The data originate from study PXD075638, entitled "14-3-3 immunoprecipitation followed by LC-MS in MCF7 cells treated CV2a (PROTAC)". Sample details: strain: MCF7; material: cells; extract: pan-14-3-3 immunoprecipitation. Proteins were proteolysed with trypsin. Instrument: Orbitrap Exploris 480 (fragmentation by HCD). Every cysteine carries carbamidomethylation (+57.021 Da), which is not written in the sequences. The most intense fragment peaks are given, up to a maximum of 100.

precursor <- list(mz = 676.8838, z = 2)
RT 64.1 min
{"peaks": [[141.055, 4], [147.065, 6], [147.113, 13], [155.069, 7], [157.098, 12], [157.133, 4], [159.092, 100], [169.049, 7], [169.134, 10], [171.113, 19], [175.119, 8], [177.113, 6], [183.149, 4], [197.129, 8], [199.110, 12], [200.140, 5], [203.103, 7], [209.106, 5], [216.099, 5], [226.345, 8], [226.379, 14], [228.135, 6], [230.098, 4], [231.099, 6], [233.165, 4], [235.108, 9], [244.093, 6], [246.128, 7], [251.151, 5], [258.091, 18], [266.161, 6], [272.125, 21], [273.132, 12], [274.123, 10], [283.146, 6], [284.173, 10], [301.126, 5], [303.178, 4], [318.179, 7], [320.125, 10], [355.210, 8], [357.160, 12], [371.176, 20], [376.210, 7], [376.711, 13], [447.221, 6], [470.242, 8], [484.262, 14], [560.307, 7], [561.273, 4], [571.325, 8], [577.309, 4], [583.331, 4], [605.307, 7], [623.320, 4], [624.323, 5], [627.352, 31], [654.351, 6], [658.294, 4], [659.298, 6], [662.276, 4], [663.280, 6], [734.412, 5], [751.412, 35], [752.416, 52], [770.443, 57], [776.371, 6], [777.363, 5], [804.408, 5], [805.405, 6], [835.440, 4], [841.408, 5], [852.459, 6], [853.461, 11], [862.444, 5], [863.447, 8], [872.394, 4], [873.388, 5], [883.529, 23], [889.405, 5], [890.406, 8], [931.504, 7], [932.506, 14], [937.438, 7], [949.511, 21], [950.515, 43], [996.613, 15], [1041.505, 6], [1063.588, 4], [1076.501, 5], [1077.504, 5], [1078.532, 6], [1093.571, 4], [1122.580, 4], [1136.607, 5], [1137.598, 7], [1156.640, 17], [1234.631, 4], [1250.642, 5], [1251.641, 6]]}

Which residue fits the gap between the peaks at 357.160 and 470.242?
A gap of 113.082 fits leucine or isoleucine (L/I), residue mass 113.084.

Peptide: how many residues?
Residues: 12.

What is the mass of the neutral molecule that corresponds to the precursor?
1351.753 Da, found by subtracting 1.00728 from the m/z and multiplying the difference by 2.

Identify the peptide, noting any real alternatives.
VPCILPIIENGK
Confidence in the match: secure, 99%
Close rivals: n/a

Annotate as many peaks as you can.
147.113 [y1], 318.179 [y3], 447.221 [y4], 560.307 [y5], 770.443 [y7], 883.529 [y8], 996.613 [y9], 1156.640 [y10], 627.352 [y11(2+)], 197.129 [b2], 357.160 [b3], 470.242 [b4], 583.331 [b5], 169.134 [a2], 371.176 [PCI internal], 484.262 [PCIL internal]
Looks chimeric with: VGDFGDAINWPTPGEIAHK, charge 3, m/z 675.33; its peaks: 157.098 [b2], 272.125 [b3], 284.173 [y2], 355.210 [y3], 662.276 [b7], 751.412 [y7], 852.459 [y8], 889.405 [b9], 949.511 [y9]